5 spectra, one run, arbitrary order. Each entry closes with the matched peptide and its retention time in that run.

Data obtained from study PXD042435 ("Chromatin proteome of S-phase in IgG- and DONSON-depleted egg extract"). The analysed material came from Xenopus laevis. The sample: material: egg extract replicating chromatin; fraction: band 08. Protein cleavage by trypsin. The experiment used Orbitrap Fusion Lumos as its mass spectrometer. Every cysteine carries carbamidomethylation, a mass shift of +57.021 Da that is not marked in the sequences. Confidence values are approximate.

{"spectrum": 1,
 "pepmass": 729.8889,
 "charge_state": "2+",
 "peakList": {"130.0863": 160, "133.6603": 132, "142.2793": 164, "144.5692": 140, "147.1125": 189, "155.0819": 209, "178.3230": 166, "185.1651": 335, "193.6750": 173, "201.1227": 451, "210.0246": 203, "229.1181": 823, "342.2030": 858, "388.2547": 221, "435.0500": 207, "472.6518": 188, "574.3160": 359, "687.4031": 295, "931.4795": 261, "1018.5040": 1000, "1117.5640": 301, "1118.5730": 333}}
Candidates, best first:
1) LDIVSEDIGELQK (confident, 99%)
Fragment annotation: 130.0863 -> y1-NH3 | 147.1125 -> y1 | 201.1227 -> a2 | 229.1181 -> b2 | 342.2030 -> b3 | 388.2547 -> y3 | 574.3160 -> y5 | 687.4031 -> y6 | 931.4795 -> y8 | 1018.5040 -> y9 | 1117.5640 -> y10 | 1118.5730 -> y10 13C
Recorded at 23.0 min

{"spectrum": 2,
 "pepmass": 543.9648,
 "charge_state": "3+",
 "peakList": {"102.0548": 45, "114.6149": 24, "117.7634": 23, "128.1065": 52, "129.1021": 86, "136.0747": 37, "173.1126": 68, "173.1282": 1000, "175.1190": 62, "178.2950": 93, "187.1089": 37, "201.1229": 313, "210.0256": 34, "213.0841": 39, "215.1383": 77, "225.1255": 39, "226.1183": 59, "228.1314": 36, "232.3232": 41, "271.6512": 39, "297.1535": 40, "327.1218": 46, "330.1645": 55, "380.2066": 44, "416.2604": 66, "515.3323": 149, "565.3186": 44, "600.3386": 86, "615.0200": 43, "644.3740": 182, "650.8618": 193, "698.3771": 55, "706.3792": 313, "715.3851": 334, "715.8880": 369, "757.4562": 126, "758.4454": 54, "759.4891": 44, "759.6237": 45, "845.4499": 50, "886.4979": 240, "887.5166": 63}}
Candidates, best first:
1) SLETANKELEVQIR (confident, 99%)
Fragment annotation: 102.0548 -> immonium E | 173.1282 -> a2 | 175.1190 -> y1 | 201.1229 -> b2 | 330.1645 -> b3 | 416.2604 -> y3 | 515.3323 -> y4 | 600.3386 -> y10²⁺ | 644.3740 -> y5 | 650.8618 -> y11²⁺ | 706.3792 -> y12-H2O²⁺ | 715.3851 -> y12²⁺ | 715.8880 -> y12²⁺ 13C | 757.4562 -> y6 | 886.4979 -> y7
Recorded at 19.5 min

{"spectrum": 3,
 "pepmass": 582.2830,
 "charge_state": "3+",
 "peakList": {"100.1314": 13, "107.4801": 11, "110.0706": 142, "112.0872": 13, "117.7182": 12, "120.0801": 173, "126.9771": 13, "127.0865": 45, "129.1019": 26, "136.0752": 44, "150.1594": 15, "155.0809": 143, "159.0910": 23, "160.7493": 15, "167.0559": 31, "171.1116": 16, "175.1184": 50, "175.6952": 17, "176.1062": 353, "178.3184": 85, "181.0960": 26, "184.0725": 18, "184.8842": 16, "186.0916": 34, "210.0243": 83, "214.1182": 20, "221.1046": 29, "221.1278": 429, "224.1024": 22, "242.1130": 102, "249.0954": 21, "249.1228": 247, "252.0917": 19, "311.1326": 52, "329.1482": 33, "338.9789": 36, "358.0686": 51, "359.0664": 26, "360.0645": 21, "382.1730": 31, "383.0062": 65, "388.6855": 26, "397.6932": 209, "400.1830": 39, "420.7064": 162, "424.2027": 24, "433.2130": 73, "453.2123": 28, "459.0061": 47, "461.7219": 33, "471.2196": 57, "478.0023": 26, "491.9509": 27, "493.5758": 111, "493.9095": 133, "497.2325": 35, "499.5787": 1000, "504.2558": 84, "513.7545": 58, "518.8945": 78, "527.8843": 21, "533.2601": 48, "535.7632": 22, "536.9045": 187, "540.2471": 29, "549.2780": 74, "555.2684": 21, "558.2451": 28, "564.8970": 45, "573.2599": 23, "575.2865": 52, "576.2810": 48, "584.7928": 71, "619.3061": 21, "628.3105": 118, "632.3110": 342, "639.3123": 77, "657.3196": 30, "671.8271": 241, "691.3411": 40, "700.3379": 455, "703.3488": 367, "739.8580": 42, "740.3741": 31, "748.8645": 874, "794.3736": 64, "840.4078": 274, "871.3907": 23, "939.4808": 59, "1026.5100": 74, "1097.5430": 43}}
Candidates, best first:
1) FTPGSSAASVHAGAGGSGAR (confident, 99%)
Fragment annotation: 110.0706 -> immonium H | 112.0872 -> immonium R-NH3 | 120.0801 -> immonium F | 127.0865 -> PG-CO internal | 155.0809 -> PG internal | 175.1184 -> y1 | 221.1278 -> a2 | 224.1024 -> PGS-H2O internal | 242.1130 -> PGS internal | 249.1228 -> b2 | 329.1482 -> PGSS internal | 400.1830 -> PGSSA internal | 420.7064 -> y10²⁺ | 461.7219 -> y11-NH3²⁺ | 471.2196 -> PGSSAA internal | 499.5787 -> y18³⁺ | 504.2558 -> y6 | 513.7545 -> y12²⁺ | 533.2601 -> y19³⁺ | 549.2780 -> y13²⁺ | 575.2865 -> y7 | 576.2810 -> p-H2O³⁺ | 584.7928 -> y14²⁺ | 619.3061 -> y15-H2O²⁺ | 628.3105 -> y15²⁺ | 632.3110 -> y8 | 671.8271 -> y16²⁺ | 691.3411 -> y17-H2O²⁺ | 700.3379 -> y17²⁺ | 703.3488 -> y9 | 739.8580 -> y18-H2O²⁺ | 748.8645 -> y18²⁺ | 840.4078 -> y10 | 939.4808 -> y11 | 1026.5100 -> y12 | 1097.5430 -> y13
Recorded at 14.4 min

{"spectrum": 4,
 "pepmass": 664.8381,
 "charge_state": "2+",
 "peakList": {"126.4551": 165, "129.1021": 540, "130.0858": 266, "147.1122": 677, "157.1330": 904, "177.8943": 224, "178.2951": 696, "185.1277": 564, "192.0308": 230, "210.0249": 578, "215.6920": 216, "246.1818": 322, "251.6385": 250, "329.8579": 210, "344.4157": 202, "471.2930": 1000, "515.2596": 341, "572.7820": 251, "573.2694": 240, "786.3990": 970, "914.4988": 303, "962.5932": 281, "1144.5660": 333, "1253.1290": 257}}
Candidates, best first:
1) ALDDKAEDGPAVK (confident, 99%)
Fragment annotation: 129.1021 -> y1-H2O | 130.0858 -> y1-NH3 | 147.1122 -> y1 | 157.1330 -> a2 | 185.1277 -> b2 | 246.1818 -> y2 | 471.2930 -> y5 | 515.2596 -> y10²⁺ | 572.7820 -> y11²⁺ | 786.3990 -> y8 | 914.4988 -> y9 | 1144.5660 -> y11
Recorded at 14.0 min

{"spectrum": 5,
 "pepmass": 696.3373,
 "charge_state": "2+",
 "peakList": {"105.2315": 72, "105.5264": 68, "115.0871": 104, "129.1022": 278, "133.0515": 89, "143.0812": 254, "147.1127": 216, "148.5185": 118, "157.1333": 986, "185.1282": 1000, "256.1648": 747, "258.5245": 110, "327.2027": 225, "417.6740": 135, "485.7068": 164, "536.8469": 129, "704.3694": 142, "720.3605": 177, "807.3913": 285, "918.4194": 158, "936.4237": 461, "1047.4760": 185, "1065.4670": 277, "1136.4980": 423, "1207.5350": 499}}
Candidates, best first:
1) AIAAEESNGTSDVK (confident, 99%)
Fragment annotation: 115.0871 -> AA-CO internal | 129.1022 -> y1-H2O | 143.0812 -> AA internal | 147.1127 -> y1 | 157.1333 -> a2 | 185.1282 -> b2 | 256.1648 -> b3 | 327.2027 -> b4 | 807.3913 -> y8 | 918.4194 -> y9-H2O | 936.4237 -> y9 | 1065.4670 -> y10 | 1136.4980 -> y11 | 1207.5350 -> y12
Recorded at 14.1 min